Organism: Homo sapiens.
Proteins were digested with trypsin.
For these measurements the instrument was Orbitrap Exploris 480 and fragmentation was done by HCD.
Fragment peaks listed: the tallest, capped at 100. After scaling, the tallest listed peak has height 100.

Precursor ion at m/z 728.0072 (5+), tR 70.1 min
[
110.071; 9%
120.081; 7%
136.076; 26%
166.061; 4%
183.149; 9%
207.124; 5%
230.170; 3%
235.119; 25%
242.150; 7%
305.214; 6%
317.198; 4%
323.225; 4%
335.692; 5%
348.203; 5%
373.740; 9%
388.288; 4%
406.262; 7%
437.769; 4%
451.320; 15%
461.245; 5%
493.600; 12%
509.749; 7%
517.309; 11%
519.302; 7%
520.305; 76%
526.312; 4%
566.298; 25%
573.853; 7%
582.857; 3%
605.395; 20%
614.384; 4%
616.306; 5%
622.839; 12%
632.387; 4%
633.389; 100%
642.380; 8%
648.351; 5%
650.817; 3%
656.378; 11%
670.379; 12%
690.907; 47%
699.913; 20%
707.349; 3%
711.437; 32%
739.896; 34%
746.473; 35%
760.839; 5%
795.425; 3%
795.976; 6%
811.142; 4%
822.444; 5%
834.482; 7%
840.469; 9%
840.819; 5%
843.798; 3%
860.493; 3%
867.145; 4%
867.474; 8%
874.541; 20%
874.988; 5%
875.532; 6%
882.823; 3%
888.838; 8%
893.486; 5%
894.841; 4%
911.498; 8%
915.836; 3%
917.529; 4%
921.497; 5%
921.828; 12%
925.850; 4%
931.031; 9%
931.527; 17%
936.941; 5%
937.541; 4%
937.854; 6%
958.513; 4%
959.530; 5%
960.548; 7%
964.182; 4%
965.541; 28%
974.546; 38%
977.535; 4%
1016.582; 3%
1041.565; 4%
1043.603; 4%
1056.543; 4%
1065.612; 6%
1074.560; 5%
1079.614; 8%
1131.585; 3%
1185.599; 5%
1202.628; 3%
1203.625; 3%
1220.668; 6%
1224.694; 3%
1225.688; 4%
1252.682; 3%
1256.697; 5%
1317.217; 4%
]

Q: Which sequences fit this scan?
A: [TMTpro]-TNILQYASTRPPTLSPIPHIPRS[Phospho]PYK[TMTpro]
How sure: very high, 99%

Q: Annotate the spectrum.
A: 451.32 [y1] | 614.38 [y2] | 711.44 [y3] | 1131.59 [y6] | 566.30 [y6^2] | 622.84 [y7^2] | 461.25 [y8^3] | 739.90 [y9^2] | 493.60 [y9^3] | 867.15 [y20^3] | 921.50 [y21^3] | 964.18 [y22^3] | 406.26 [b1] | 520.31 [b2] | 633.39 [b3] | 746.47 [b4] | 931.03 [b14^2] | 974.55 [b15^2] | 1079.61 [b17^2] | 517.31 [y6-H3PO4^2] | 573.85 [y7-H3PO4^2] | 642.38 [y8-H3PO4^2] | 690.91 [y9-H3PO4^2] | 795.98 [y11-H3PO4^2] | 1043.60 [y16-H3PO4^2] | 965.54 [b15-H2O^2] | 605.40 [a3] | 207.12 [internal PH-CO] | 235.12 [internal PH] | 242.15 [internal LQ] | 348.20 [internal IPH] | 110.07 [immonium H] | 136.08 [immonium Y] | 305.21 [whole tag] | 867.47 [y20^3 13C] | 921.83 [y21^3 13C] | 931.53 [b14^2 13C]

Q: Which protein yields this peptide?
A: Retinoblastoma-associated protein (RB1, P06400), residues 766 to 791.